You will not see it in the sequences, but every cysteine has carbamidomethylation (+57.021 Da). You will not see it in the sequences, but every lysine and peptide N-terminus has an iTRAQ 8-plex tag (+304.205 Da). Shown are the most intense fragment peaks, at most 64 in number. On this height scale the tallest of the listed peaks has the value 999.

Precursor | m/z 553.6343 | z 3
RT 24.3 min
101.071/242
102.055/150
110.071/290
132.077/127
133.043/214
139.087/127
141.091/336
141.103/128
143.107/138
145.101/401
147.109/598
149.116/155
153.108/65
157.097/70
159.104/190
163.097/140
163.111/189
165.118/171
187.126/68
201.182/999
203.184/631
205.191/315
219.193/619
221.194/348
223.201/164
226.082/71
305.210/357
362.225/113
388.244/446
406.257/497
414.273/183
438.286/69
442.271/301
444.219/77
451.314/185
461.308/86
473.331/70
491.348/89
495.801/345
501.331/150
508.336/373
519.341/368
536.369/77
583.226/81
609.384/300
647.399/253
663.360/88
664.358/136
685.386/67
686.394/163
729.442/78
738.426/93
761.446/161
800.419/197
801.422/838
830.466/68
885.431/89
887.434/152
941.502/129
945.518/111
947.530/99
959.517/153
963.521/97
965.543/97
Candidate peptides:
- TLQNCETGK [0.99]
Mods: only the fixed ones
Molecular formula: C55[13C]14H119N19[15N]2O23S
Calculated mass: 1657.8919 Da
Precursor error: -6.5 ppm
Bond coverage: 8 of 8
Observed mass: 1657.881 Da
Annotated peaks:
101.071/242 immonium Q
102.055/150 immonium E
110.071/290 unknown
132.077/127 unknown
133.043/214 immonium C(cam)
139.087/127 unknown
141.091/336 unknown
141.103/128 unknown
143.107/138 unknown
145.101/401 unknown
147.109/598 unknown
149.116/155 unknown
153.108/65 unknown
157.097/70 unknown
159.104/190 unknown
163.097/140 unknown
163.111/189 unknown
165.118/171 unknown
187.126/68 unknown
201.182/999 unknown
203.184/631 unknown
205.191/315 unknown
219.193/619 unknown
221.194/348 unknown
223.201/164 unknown
226.082/71 unknown
305.210/357 intact tag
362.225/113 unknown
388.244/446 unknown
406.257/497 b1
414.273/183 unknown
438.286/69 unknown
442.271/301 unknown
444.219/77 unknown
451.314/185 y1
461.308/86 unknown
473.331/70 unknown
491.348/89 a2
495.801/345 unknown
501.331/150 b2-H2O
508.336/373 y2
519.341/368 b2
536.369/77 unknown
583.226/81 unknown
609.384/300 y3
647.399/253 b3
663.360/88 unknown
664.358/136 unknown
685.386/67 unknown
686.394/163 unknown
729.442/78 unknown
738.426/93 y4
761.446/161 b4
800.419/197 unknown
801.422/838 unknown
830.466/68 unknown
885.431/89 unknown
887.434/152 unknown
941.502/129 unknown
945.518/111 unknown
947.530/99 unknown
959.517/153 unknown
963.521/97 unknown
965.543/97 unknown

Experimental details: The sample was taken from Capra hircus. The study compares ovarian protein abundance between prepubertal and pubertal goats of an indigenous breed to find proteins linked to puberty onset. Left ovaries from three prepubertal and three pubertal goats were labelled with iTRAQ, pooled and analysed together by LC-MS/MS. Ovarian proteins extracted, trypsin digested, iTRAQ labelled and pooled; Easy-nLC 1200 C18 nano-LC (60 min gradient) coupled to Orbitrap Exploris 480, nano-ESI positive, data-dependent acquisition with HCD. Recorded for this sample: strain: Anhui white goat; material: ovary; itraq mix: prepubertal and pubertal ovaries. Proteolysis: trypsin.